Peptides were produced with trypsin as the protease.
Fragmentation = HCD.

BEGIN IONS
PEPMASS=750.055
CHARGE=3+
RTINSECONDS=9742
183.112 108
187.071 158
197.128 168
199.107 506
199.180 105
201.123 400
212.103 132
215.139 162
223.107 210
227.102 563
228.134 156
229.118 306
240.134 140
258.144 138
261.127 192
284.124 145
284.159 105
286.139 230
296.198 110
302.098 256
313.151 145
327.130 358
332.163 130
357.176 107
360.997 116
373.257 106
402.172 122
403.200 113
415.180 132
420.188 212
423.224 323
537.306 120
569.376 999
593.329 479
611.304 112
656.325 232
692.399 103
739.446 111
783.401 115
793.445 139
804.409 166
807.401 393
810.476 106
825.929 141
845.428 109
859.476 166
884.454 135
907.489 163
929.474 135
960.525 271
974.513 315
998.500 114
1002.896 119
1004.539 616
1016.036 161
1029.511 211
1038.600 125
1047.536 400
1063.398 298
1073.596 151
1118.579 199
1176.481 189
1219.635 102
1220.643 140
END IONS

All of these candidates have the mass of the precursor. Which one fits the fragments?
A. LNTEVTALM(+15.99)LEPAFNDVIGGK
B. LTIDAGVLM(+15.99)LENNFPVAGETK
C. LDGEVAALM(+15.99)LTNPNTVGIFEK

Option C. Matching b and y ions: 1 for A, 1 for B and 12 for C.

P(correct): 99%
Fragment ions:
- a(2)+, 201.123
- b(2)+, 229.118
- a(3)+, 258.144
- b(3)+, 286.139
- int. DGE, 302.098
- int. TNP, 313.151
- int. ALM(+15.99), 332.163
- int. GEVA, 357.176
- int. AALM(+15.99), 403.200
- b(4)+, 415.180
- y(3)+, 423.224
- y(5)+, 593.329
- b(7)+, 656.325
- y(6)+, 692.399
- y(7)+, 793.445
- y(8)+, 907.489
- y(9)+, 1004.539
- y(10)+, 1118.579
- y(11)+, 1219.635
- y(11)+ iso1, 1220.643